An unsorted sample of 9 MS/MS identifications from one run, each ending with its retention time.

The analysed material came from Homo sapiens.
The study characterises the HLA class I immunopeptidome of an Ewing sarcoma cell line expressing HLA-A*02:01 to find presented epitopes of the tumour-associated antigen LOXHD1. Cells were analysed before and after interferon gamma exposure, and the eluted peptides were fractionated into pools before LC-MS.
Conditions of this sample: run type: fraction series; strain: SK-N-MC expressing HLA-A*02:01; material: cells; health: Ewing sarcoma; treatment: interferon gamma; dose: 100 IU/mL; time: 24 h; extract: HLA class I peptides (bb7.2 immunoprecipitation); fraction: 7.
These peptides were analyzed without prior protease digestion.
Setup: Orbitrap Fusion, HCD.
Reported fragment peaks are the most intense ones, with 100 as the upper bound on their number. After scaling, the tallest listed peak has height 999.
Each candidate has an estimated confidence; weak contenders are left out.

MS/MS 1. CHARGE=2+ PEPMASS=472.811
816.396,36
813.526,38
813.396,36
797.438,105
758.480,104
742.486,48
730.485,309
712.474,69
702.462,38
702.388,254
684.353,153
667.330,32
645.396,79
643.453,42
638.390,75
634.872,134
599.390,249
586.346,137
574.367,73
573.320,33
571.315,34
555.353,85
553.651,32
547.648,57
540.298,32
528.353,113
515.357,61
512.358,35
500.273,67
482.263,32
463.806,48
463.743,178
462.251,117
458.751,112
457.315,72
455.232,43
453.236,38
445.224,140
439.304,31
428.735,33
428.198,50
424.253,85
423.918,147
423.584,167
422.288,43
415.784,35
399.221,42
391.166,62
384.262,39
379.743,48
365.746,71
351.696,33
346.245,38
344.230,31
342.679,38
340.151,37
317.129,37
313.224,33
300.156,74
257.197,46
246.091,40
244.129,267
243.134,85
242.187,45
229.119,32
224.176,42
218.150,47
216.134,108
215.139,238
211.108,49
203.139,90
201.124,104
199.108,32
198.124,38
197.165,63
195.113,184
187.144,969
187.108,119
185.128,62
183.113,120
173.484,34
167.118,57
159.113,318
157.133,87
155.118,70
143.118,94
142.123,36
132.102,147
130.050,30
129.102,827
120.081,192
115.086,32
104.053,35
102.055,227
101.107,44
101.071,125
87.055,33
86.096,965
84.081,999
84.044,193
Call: TLSKKLAAI
Estimated probability: 0.99
Fragment assignments: 132.102: y1 | 203.139: y2 | 515.357: y5 | 643.453: y6 | 730.485: y7 | 365.746: y7^2 | 422.288: y8^2 | 215.139: b2 | 742.486: b7 | 813.526: b8 | 185.128: y2-H2O | 712.474: y7-H2O | 187.144: a2 | 463.806: prec-H2O^2 | 344.230: internal-SKK | 384.262: internal-KLAA | 457.315: internal-LSKK | 84.081: imm K-NH3 | 86.096: imm L/I | 101.107: imm K
Further peaks fit a co-eluting peptide: KIAELM[Oxidation]PGA, 2+, precursor 473.26. Ions: 242.187: b2 | 244.129: y3 | 313.224: b3 | 391.166: y4 | 555.353: b5 | 702.388: b6
RT (min): 38.1

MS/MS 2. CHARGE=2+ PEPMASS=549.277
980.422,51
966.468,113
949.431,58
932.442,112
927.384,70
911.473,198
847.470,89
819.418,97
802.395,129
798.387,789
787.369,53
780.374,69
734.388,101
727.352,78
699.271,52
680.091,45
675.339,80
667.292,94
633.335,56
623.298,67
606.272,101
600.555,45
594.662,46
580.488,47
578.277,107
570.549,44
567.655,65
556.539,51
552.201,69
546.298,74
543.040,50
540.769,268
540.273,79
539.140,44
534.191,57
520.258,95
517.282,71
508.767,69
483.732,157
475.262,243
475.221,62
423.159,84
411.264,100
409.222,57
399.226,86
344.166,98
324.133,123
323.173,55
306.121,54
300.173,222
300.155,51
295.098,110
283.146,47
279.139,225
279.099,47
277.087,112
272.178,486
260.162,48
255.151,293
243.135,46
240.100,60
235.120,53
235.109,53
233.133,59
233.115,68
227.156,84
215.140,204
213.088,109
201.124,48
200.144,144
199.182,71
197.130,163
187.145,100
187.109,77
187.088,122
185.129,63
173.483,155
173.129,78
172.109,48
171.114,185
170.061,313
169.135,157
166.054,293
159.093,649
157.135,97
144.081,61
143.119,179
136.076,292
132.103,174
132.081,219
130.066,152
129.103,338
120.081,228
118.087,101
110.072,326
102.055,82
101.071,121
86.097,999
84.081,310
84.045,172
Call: WLADHPVM[Oxidation]I
Estimated probability: 0.99
Fragment assignments: 132.103: y1 | 279.139: y2 | 475.262: y4 | 727.352: y6 | 798.387: y7 | 911.473: y8 | 300.173: b2 | 623.298: b5 | 819.418: b7 | 483.732: b8^2 | 215.140: y2-CH4SO | 411.264: y4-CH4SO | 734.388: y7-CH4SO | 780.374: y7-H2O | 847.470: y8-CH4SO | 272.178: a2 | 517.282: prec-CH4SO^2 | 540.273: prec-H2O^2 | 540.769: prec-NH3^2 | 300.155: internal-LAD | 324.133: internal-ADH | 344.166: internal-PVM[Oxidation] | 86.097: imm L/I | 110.072: imm H | 159.093: imm W
RT (min): 67.8

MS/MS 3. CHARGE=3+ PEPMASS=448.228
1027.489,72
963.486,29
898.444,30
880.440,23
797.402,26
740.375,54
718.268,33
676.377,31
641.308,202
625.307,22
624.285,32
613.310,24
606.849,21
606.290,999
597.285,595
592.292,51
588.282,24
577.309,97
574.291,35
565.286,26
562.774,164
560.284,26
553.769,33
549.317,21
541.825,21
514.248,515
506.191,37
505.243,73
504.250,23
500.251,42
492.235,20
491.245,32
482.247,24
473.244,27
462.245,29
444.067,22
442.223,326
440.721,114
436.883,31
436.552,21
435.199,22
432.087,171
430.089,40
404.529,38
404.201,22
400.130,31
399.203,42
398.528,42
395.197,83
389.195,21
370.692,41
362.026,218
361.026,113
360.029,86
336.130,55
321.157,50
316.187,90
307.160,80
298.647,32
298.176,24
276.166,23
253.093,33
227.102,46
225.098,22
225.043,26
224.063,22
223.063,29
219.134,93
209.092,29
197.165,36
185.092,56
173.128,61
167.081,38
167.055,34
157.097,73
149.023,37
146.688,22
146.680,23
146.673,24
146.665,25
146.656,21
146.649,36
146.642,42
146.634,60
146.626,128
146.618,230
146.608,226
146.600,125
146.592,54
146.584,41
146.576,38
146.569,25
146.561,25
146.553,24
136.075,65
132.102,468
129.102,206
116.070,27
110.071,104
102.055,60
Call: KLM[Oxidation]DHVGTEPSI
Estimated probability: 0.99
Fragment assignments: 132.102: y1 | 219.134: y2 | 316.187: y3 | 504.250: b4 | 641.308: b5 | 321.157: b5^2 | 740.375: b6 | 370.692: b6^2 | 797.402: b7 | 399.203: b7^2 | 898.444: b8 | 1027.489: b9 | 514.248: b9^2 | 562.774: b10^2 | 606.290: b11^2 | 298.176: y3-H2O | 577.309: b5-CH4SO | 624.285: b5-NH3 | 676.377: b6-CH4SO | 880.440: b8-H2O | 440.721: b8-H2O^2 | 963.486: b9-CH4SO | 505.243: b9-H2O^2 | 553.769: b10-H2O^2 | 597.285: b11-H2O^2 | 613.310: a5 | 442.223: prec-H2O^3 | 129.102: internal-VG-CO | 157.097: internal-VG | 167.081: internal-PS-H2O | 185.092: internal-PS | 209.092: internal-EP-H2O | 225.098: internal-DH-CO | 227.102: internal-EP | 253.093: internal-DH | 400.130: internal-M[Oxidation]DH | 102.055: imm E | 110.071: imm H
RT (min): 39.4

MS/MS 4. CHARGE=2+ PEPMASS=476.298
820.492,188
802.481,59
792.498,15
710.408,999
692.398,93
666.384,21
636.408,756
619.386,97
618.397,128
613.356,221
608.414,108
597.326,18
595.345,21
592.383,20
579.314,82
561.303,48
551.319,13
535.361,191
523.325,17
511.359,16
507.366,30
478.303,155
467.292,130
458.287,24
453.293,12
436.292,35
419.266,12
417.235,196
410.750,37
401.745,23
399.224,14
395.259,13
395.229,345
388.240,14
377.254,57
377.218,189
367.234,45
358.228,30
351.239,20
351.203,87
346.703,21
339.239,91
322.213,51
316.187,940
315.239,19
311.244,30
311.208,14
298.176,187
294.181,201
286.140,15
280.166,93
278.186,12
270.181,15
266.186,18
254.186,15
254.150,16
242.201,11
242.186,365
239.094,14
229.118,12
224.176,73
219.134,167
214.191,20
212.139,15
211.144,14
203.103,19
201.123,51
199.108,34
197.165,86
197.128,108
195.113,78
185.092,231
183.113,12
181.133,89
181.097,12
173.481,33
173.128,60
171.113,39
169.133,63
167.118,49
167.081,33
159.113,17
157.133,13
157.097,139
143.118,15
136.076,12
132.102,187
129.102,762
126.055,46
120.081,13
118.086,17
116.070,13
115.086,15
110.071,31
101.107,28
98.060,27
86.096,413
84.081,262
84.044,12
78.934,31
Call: KIPPVTPSI
Estimated probability: 0.99
Fragment assignments: 132.102: y1 | 219.134: y2 | 316.187: y3 | 417.235: y4 | 613.356: y6 | 710.408: y7 | 242.186: b2 | 339.239: b3 | 436.292: b4 | 535.361: b5 | 636.408: b6 | 367.234: b7^2 | 820.492: b8 | 410.750: b8^2 | 201.123: y2-H2O | 298.176: y3-H2O | 399.224: y4-H2O | 595.345: y6-H2O | 692.398: y7-H2O | 224.176: b2-H2O | 322.213: b3-NH3 | 419.266: b4-NH3 | 618.397: b6-H2O | 619.386: b6-NH3 | 358.228: b7-H2O^2 | 802.481: b8-H2O | 401.745: b8-H2O^2 | 101.107: a1 | 214.191: a2 | 311.244: a3 | 507.366: a5 | 608.414: a6 | 792.498: a8 | 467.292: prec-H2O^2 | 157.097: internal-PS-CO | 167.081: internal-PS-H2O | 167.118: internal-PP-CO | 169.133: internal-PV-CO | 171.113: internal-TP-CO | 181.097: internal-TP-H2O | 185.092: internal-PS | 195.113: internal-PP | 197.128: internal-PV | 199.108: internal-TP | 211.144: internal-IP | 286.140: internal-TPS | 294.181: internal-PPV | 395.229: internal-PPVT | 579.314: internal-PPVTPS | 84.081: imm K-NH3 | 86.096: imm L/I
RT (min): 57.0

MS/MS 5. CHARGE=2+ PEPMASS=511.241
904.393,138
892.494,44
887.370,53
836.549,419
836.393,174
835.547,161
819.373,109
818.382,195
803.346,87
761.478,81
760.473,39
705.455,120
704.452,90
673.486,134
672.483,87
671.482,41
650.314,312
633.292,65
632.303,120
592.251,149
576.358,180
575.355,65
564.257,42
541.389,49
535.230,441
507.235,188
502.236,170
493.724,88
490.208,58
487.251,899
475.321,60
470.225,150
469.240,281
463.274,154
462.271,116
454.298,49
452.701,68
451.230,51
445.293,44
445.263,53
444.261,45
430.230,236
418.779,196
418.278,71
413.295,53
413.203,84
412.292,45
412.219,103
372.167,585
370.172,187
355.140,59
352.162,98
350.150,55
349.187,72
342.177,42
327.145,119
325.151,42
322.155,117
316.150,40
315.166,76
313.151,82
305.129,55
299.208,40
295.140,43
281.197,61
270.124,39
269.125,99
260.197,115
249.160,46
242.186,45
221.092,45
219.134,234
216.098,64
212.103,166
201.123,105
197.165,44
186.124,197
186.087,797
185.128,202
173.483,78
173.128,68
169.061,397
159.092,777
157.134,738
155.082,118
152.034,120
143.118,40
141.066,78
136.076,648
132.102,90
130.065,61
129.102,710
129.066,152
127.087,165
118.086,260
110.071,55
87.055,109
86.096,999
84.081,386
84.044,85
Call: GQWYGPNTV
Estimated probability: 0.99
Fragment assignments: 118.086: y1 | 219.134: y2 | 430.230: y4 | 487.251: y5 | 650.314: y6 | 836.393: y7 | 186.087: b2 | 372.167: b3 | 535.230: b4 | 592.251: b5 | 803.346: b7 | 904.393: b8 | 201.123: y2-H2O | 315.166: y3-H2O | 316.150: y3-NH3 | 412.219: y4-H2O | 413.203: y4-NH3 | 469.240: y5-H2O | 470.225: y5-NH3 | 632.303: y6-H2O | 633.292: y6-NH3 | 818.382: y7-H2O | 819.373: y7-NH3 | 169.061: b2-NH3 | 355.140: b3-NH3 | 887.370: b8-NH3 | 507.235: a4 | 564.257: a5 | 502.236: prec-H2O^2 | 127.087: internal-GP-CO | 155.082: internal-GP | 212.103: internal-PN | 216.098: internal-NT | 221.092: internal-YG | 269.125: internal-GPN | 295.140: internal-PNT-H2O | 313.151: internal-PNT | 322.155: internal-WY-CO | 350.150: internal-WY | 370.172: internal-GPNT | 84.044: imm Q-NH3 | 87.055: imm N | 136.076: imm Y | 159.092: imm W
RT (min): 64.3

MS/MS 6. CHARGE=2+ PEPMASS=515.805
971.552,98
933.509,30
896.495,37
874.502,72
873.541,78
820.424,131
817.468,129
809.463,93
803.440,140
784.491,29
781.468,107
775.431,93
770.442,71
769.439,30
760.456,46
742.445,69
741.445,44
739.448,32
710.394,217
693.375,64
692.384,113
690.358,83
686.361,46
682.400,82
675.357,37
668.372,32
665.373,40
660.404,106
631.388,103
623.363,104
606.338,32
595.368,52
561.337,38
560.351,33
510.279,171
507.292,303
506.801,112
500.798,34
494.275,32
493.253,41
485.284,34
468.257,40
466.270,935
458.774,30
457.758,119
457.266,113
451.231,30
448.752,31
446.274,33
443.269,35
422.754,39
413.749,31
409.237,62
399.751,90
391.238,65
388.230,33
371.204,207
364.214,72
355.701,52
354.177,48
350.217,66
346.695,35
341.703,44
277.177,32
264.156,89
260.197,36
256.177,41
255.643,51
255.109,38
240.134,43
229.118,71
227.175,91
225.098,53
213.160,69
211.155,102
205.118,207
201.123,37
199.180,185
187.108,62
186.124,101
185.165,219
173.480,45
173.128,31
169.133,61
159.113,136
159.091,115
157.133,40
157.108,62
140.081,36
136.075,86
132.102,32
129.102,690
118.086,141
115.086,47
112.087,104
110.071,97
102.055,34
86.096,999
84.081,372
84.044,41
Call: RVDRLSVSV
Estimated probability: 0.99
Fragment assignments: 118.086: y1 | 205.118: y2 | 660.404: y6 | 775.431: y7 | 874.502: y8 | 256.177: b2 | 371.204: b3 | 264.156: b4^2 | 364.214: b6^2 | 413.749: b7^2 | 457.266: b8^2 | 187.108: y2-H2O | 354.177: b3-NH3 | 510.279: b4-NH3 | 255.643: b4-NH3^2 | 623.363: b5-NH3 | 710.394: b6-NH3 | 355.701: b6-NH3^2 | 809.463: b7-NH3 | 896.495: b8-NH3 | 448.752: b8-NH3^2 | 506.801: prec-H2O^2 | 507.292: prec-NH3^2 | 86.096: imm L/I | 112.087: imm R-NH3
RT (min): 41.2

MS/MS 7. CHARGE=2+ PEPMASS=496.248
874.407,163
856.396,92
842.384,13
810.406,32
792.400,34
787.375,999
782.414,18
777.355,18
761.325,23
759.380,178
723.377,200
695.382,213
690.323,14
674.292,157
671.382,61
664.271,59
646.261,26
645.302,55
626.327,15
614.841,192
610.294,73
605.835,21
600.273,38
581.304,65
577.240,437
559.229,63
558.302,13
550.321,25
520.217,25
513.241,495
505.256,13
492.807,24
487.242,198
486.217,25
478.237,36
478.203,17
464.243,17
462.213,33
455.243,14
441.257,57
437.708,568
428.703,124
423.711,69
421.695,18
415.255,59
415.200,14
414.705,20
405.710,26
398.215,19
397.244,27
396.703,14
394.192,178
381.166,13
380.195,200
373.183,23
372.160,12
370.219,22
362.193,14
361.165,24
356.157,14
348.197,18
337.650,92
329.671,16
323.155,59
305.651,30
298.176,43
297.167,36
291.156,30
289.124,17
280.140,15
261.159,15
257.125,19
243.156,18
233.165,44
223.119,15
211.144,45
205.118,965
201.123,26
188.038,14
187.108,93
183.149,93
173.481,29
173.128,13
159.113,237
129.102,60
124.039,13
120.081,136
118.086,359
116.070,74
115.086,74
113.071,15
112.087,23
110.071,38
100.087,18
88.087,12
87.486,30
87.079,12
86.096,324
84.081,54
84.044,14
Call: GM[Oxidation]RTDPLSV
Estimated probability: 0.99
Fragment assignments: 118.086: y1 | 205.118: y2 | 415.255: y4 | 361.165: b3 | 462.213: b4 | 577.240: b5 | 289.124: b5^2 | 674.292: b6 | 337.650: b6^2 | 787.375: b7 | 394.192: b7^2 | 874.407: b8 | 437.708: b8^2 | 187.108: y2-H2O | 397.244: y4-H2O | 297.167: b3-CH4SO | 398.215: b4-CH4SO | 513.241: b5-CH4SO | 559.229: b5-H2O | 610.294: b6-CH4SO | 723.377: b7-CH4SO | 810.406: b8-CH4SO | 856.396: b8-H2O | 428.703: b8-H2O^2 | 759.380: a7 | 487.242: prec-H2O^2 | 173.128: internal-LS-CO | 183.149: internal-PL-CO | 201.123: internal-LS | 211.144: internal-PL | 298.176: internal-PLS | 373.183: internal-RTD | 520.217: internal-M[Oxidation]RTD | 86.096: imm L/I | 112.087: imm R-NH3
RT (min): 41.3

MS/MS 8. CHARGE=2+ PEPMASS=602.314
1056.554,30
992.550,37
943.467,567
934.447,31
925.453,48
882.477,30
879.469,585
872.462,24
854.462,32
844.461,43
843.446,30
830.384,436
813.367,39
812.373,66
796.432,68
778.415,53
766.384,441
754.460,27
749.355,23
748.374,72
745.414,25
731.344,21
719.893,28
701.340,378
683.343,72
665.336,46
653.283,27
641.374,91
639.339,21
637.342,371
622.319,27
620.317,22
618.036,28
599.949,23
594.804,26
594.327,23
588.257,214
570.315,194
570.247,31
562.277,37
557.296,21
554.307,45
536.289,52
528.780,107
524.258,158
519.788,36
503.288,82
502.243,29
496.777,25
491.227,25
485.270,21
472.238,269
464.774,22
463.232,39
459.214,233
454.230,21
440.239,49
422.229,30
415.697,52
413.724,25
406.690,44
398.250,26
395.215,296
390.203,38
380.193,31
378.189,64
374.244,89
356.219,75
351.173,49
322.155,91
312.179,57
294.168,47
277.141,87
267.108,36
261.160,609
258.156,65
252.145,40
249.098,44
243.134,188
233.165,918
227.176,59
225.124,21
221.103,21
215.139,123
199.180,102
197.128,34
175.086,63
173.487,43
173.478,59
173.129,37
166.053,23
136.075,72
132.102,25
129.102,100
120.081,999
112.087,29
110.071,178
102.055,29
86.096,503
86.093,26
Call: FLLELEHRM[Oxidation]
Estimated probability: 0.99
Fragment assignments: 166.053: y1 | 322.155: y2 | 459.214: y3 | 588.257: y4 | 701.340: y5 | 351.173: y5^2 | 830.384: y6 | 415.697: y6^2 | 943.467: y7 | 472.238: y7^2 | 1056.554: y8 | 528.780: y8^2 | 261.160: b2 | 374.244: b3 | 503.288: b4 | 745.414: b6 | 882.477: b7 | 519.788: b8^2 | 258.156: y2-CH4SO | 395.215: y3-CH4SO | 524.258: y4-CH4SO | 570.247: y4-H2O | 637.342: y5-CH4SO | 766.384: y6-CH4SO | 812.373: y6-H2O | 406.690: y6-H2O^2 | 879.469: y7-CH4SO | 925.453: y7-H2O | 440.239: y7-CH4SO^2 | 463.232: y7-H2O^2 | 992.550: y8-CH4SO | 496.777: y8-CH4SO^2 | 233.165: a2 | 570.315: prec-CH4SO^2 | 199.180: internal-LL-CO | 215.139: internal-LE-CO | 225.124: internal-LE-H2O | 227.176: internal-LL | 243.134: internal-LE | 249.098: internal-EH-H2O | 267.108: internal-EH | 294.168: internal-HR | 356.219: internal-LLE | 380.193: internal-LEH | 86.096: imm L/I | 102.055: imm E | 110.071: imm H | 112.087: imm R-NH3 | 120.081: imm F
RT (min): 58.6

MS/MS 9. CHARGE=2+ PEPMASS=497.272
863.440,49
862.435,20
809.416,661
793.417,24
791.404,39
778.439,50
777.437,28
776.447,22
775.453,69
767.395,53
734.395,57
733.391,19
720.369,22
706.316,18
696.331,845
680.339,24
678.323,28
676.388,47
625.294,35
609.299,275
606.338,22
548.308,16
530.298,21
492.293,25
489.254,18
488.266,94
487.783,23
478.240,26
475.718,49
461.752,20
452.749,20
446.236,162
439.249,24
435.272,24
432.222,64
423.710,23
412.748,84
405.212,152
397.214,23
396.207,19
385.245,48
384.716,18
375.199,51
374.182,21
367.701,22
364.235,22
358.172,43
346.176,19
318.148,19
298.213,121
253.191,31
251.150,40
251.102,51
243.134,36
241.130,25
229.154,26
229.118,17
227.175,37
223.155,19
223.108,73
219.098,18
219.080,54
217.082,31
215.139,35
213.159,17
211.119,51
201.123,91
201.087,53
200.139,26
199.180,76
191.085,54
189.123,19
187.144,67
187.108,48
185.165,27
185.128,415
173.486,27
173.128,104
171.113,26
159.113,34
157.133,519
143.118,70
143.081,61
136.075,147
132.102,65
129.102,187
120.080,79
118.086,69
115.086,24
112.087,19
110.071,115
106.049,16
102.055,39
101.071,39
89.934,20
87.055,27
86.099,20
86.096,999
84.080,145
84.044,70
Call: ALLSYAREA
Estimated probability: 0.99
Fragment assignments: 219.098: y2 | 375.199: y3 | 446.236: y4 | 609.299: y5 | 696.331: y6 | 809.416: y7 | 405.212: y7^2 | 461.752: y8^2 | 185.128: b2 | 298.213: b3 | 385.245: b4 | 548.308: b5 | 775.453: b7 | 452.749: b8^2 | 201.087: y2-H2O | 358.172: y3-NH3 | 678.323: y6-H2O | 791.404: y7-H2O | 396.207: y7-H2O^2 | 530.298: b5-H2O | 157.133: a2 | 488.266: prec-H2O^2 | 173.128: internal-LS-CO | 199.180: internal-LL-CO | 201.123: internal-LS | 223.108: internal-SY-CO | 227.175: internal-LL | 251.102: internal-SY | 478.240: internal-SYAR | 84.044: imm E-H2O | 86.096: imm L/I | 102.055: imm E | 112.087: imm R-NH3 | 136.075: imm Y
RT (min): 49.7